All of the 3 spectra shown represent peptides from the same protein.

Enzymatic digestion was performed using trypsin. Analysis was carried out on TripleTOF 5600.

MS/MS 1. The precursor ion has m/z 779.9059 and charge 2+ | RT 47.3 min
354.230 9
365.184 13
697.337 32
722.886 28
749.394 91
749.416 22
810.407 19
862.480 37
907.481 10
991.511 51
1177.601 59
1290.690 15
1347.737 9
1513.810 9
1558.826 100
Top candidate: NPGLWELPFGTTAR
Certainty: 0.99
Fragment matches:
354.230 9 ?
365.184 13 b4-NH3+
697.337 32 b6+
722.886 28 y13++
749.394 91 y7+
749.416 22 ?
810.407 19 b7+
862.480 37 y8+
907.481 10 b8+
991.511 51 y9+
1177.601 59 y10+
1290.690 15 y11+
1347.737 9 ?
1513.810 9 ?
1558.826 100 ?

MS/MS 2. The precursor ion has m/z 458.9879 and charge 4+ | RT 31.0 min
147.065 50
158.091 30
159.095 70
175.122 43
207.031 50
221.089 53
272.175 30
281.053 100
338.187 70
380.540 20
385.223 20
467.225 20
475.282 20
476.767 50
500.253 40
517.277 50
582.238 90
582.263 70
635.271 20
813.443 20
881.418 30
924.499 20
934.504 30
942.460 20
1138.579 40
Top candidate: LRDDKQPVWLDEYR
Certainty: 0.99
Fragment matches:
147.065 50 ?
158.091 30 y1-NH3+
159.095 70 Imm-W
175.122 43 y1+
207.031 50 ?
221.089 53 ?
272.175 30 ?
281.053 100 ?
338.187 70 y2+
380.540 20 ?
385.223 20 b3+
467.225 20 y3+
475.282 20 ?
476.767 50 b8++
500.253 40 b4+
517.277 50 ?
582.238 90 ?
582.263 70 y4+
635.271 20 ?
813.443 20 ?
881.418 30 y6+
924.499 20 ?
934.504 30 b8-H2O+
942.460 20 ?
1138.579 40 b9+

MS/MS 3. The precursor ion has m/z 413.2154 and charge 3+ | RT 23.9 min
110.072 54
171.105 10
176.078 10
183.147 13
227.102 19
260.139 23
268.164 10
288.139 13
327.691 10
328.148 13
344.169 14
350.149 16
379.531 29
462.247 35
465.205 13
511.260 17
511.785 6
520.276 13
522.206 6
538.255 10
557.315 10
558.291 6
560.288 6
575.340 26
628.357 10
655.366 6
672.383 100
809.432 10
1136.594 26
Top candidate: TPETHPLTWR
Certainty: 0.99
Fragment matches:
110.072 54 Imm-H
171.105 10 ?
176.078 10 ?
183.147 13 ?
227.102 19 internal-PE
260.139 23 ?
268.164 10 ?
288.139 13 ?
327.691 10 y5-H2O++
328.148 13 b3+
344.169 14 y2-NH3+
350.149 16 ?
379.531 29 y9+++
462.247 35 y3+
465.205 13 ?
511.260 17 y8-H2O++
511.785 6 ?
520.276 13 y8++
522.206 6 ?
538.255 10 ?
557.315 10 y4-H2O+
558.291 6 ?
560.288 6 y9-NH3++
575.340 26 y4+
628.357 10 ?
655.366 6 y5-NH3+
672.383 100 y5+
809.432 10 y6+
1136.594 26 y9+

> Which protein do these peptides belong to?
NADH-quinone oxidoreductase subunit F (nuoF, P31979, Escherichia coli).

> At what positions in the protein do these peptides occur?
TPETHPLTWR (7-16), LRDDKQPVWLDEYR (17-30), NPGLWELPFGTTAR (258-271).

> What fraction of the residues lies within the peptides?
38 of 445 residues covered (9%).